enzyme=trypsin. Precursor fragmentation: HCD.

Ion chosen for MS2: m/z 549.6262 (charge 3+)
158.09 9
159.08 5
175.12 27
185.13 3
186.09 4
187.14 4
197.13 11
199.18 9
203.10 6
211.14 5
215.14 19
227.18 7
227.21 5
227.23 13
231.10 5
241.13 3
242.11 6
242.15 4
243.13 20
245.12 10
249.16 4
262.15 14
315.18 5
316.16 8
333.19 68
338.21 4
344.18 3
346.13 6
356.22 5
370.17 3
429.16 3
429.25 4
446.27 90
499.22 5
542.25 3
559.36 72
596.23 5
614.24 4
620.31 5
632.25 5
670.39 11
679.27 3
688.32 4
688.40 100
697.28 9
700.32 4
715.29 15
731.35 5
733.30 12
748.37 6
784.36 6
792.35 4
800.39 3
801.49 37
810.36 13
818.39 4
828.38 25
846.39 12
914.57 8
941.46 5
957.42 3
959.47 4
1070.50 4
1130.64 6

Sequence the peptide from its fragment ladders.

Precursor record: m/z 549.6262 | charge 3+ | neutral mass 1645.857 Da.

The y ladder begins at 19.018 (water plus a proton) and is read from the C-terminus:
y1 175.12: +156.10 = R
y2 262.15: +87.03 = S
y3 333.19: +71.04 = A
y4 446.27: +113.08 = L/I
y5 559.36: +113.09 = L/I
y6 688.40: +129.04 = E
y7 801.49: +113.09 = L/I
y8 914.57: +113.08 = L/I
y10 1130.64: +216.07 = a gap that fits D + T, or E + S (order open)
Remainder from the last y ion to MH+: 516.22 = an open gap

From the N-terminus, the b series, with one proton (1.007) as its origin:
b(n) 186.09: +185.08 = a gap that fits A + N, or G + Q (order open)
b(n) 632.25: +446.16 = an open gap
b(n) 733.30: +101.05 = T
b(n) 846.39: +113.09 = L/I
b(n) 959.47: +113.08 = L/I

Between the cleavages of b 186.09 and y 1130.64, by the precursor mass: 331.14 = an open gap
Between the cleavages of b 632.25 and y 1130.64, by the precursor mass: 115.02 = D

The steps fix [185.08 Da][331.14 Da]DTLLELLASR, where a mass stands for residues that they leave open. Each L may be isoleucine.

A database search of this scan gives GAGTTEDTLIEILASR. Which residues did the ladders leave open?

185.08 Da is GAG, whose residues add up to 185.080.
331.14 Da is TTE, whose residues add up to 331.138.
Total: 1645.852 Da calculated, 1645.857 Da from the precursor.

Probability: 0.99
Marked peaks:
- 158.09: a3
- 159.08: int. GT
- 175.12: y1
- 185.13: int. LA
- 186.09: b3
- 187.14: int. TL-CO
- 197.13: int. TL-H2O
- 199.18: int. LI-CO
- 203.10: int. TT
- 215.14: int. TL
- 227.18: int. LI
- 231.10: int. TE
- 243.13: int. IE
- 245.12: y2-NH3
- 262.15: y2
- 315.18: y3-H2O
- 316.16: y3-NH3
- 333.19: y3
- 338.21: int. LIE-H2O
- 346.13: int. TED
- 356.22: int. LIE
- 370.17: b5-H2O
- 429.25: y4-NH3
- 446.27: y4
- 499.22: b6-H2O
- 559.36: y5
- 614.24: b7-H2O
- 632.25: b7
- 670.39: y6-H2O
- 688.40: y6
- 715.29: b8-H2O
- 733.30: b8
- 801.49: y7
- 818.39: a9
- 828.38: b9-H2O
- 846.39: b9
- 914.57: y8
- 941.46: b10-H2O
- 959.47: b10
- 1070.50: b11-H2O
- 1130.64: y10